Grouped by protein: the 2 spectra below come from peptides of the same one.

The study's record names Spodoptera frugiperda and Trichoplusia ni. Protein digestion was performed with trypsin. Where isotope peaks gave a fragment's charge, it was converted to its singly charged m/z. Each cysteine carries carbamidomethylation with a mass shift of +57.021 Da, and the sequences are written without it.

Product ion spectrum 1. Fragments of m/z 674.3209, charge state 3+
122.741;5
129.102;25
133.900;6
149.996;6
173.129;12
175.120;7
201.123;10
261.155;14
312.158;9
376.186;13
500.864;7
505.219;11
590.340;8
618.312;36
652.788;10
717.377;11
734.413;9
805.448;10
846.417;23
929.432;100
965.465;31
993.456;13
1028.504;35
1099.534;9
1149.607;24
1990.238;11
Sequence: KLNENSQDVM[Oxidation]EVLEDNK
P(correct): 99%
Lower-ranked matches: none found
Peak annotations:
129.10: y1-18
261.16: y2
376.19: y3
505.22: y4
618.31: y5
652.79: b11^2+
717.38: y6
846.42: y7
929.43: b8
993.46: y8
1028.50: b9

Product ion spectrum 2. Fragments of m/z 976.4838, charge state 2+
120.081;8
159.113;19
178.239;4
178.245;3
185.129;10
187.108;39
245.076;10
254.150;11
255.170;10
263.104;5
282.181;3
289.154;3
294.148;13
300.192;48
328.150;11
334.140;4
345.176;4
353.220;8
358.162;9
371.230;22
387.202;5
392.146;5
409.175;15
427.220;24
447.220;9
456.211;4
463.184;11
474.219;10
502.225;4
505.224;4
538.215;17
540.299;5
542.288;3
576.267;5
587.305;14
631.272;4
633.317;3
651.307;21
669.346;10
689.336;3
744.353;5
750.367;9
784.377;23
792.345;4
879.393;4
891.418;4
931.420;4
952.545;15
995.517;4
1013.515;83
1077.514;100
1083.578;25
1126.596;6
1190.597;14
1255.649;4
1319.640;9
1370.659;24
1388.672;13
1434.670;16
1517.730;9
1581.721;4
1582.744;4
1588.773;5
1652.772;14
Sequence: SVIAFDELPTEVIEDM[Oxidation]K
P(correct): 99%
Lower-ranked matches: none found
Peak annotations:
120.08: Imm-F
159.11: a2
185.13: int IA
187.11: b2
245.08: int DE
263.10: int FD
282.18: b3-18
294.15: y2
300.19: b3
328.15: int PTE
334.14: int AFD
345.18: y3-64
353.22: b4-18
358.16: int DEL
371.23: b4
392.15: y3-17
409.18: y3
427.22: int PTEV
447.22: int IAFD
463.18: int AFDE
474.22: y4-64
538.22: y4
540.30: int PTEVI
587.31: y5-64
633.32: b6
651.31: y5
669.35: int PTEVIE
744.35: b7-18
750.37: y6
1013.52: y9-64
1077.51: y9
1126.60: y10-64
1190.60: y10
1255.65: y11-64
1319.64: y11
1370.66: y12-64
1434.67: y12
1517.73: y13-64
1581.72: y13
1588.77: y14-64
1652.77: y14

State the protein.
Interaptin-like (LOC113497557, A0A7E5VX85, Trichoplusia ni).

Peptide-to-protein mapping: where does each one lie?
KLNENSQDVMEVLEDNK (85-101), SVIAFDELPTEVIEDMK (1155-1171).

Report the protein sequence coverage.
They cover 34 of 1297 residues (3%).